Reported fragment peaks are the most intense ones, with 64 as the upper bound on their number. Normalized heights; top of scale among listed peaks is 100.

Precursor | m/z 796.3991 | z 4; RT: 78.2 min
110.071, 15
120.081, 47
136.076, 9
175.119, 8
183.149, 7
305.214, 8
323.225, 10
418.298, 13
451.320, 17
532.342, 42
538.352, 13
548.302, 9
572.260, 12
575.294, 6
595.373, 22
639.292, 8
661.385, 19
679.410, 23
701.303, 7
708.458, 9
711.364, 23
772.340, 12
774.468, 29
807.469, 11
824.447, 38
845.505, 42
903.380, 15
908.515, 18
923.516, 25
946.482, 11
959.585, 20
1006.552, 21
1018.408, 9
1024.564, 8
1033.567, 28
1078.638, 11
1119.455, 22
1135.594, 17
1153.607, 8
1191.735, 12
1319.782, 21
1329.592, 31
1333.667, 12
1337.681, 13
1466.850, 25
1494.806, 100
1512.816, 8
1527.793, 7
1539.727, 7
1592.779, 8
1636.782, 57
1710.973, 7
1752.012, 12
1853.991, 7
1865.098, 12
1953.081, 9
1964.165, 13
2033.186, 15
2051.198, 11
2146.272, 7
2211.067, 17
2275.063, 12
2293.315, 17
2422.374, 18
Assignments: [(175.119, "y1 +R"), (572.260, "y4 +HME"), (701.303, "y5 +E"), (772.340, "y6 +A"), (903.380, "y7 +M"), (1018.408, "y8 +D"), (1119.455, "y9 +T"), (1329.592, "y11 +PI"), (1539.727, "y13 +PI"), (1636.782, "y14 +P"), (2275.063, "y20"), (418.298, "b1 +[+304.2071]-I"), (532.342, "b2 +N"), (679.410, "b3 +F"), (807.469, "b4 +Q"), (908.515, "b5 +T"), (1853.991, "b14"), (2211.067, "y20-CH4SO"), (639.292, "internal PGM[+15.9949]LSH"), (110.071, "H immonium"), (120.081, "F immonium"), (305.214, "whole tag")]
Possible identities:
- [+304.2071]-INFQTPGM[+15.9949]LSHPPIPITDMAEHMER | confident, 98%
Modifications: a TMTpro tag on the N-terminus and oxidation on M8
Formula: C133[13C]7H221N35[15N]2O41S3
Precursor error: -0.3 ppm
Matched intensity: 36%
Bond coverage: 15 of 24
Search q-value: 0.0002
Observed mass: 3181.567 Da

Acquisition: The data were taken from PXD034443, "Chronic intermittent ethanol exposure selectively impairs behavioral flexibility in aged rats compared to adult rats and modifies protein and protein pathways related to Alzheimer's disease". Species of origin: Rattus norvegicus. Experimental condition: material: hippocampus; time: aged (70 weeks old at start); tmt mix: ethanol gavage and water gavage rats; fraction: 17. Digestion protease: trypsin. Measured on Q Exactive HF.